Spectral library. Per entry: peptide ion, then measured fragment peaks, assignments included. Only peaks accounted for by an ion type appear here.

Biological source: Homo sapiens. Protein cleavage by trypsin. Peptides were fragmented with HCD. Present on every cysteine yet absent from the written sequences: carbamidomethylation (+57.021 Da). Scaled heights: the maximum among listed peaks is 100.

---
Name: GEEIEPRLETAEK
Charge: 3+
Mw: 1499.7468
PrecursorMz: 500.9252
mass_to_charge: [943.515, 657.850, 648.845, 593.328, 536.789, 527.780, 472.265, 448.240, 316.115, 276.156, 258.147, 243.135, 215.139, 187.072, 159.077, 147.113, 130.087, 129.103, 102.056]
intensity: [9, 91, 37, 44, 24, 9, 100, 7, 8, 10, 13, 6, 16, 54, 82, 43, 26, 46, 36]
assignment: ["y8", "y11^2+", "y11-18^2+", "y10^2+", "y9^2+", "y9-18^2+", "y8^2+", "y4", "b3", "y2", "y2-18", "internal EI", "internal EI-28", "b2", "a2", "y1", "y1-17", "y1-18", "Imm-E"]
Assignment confidence: firm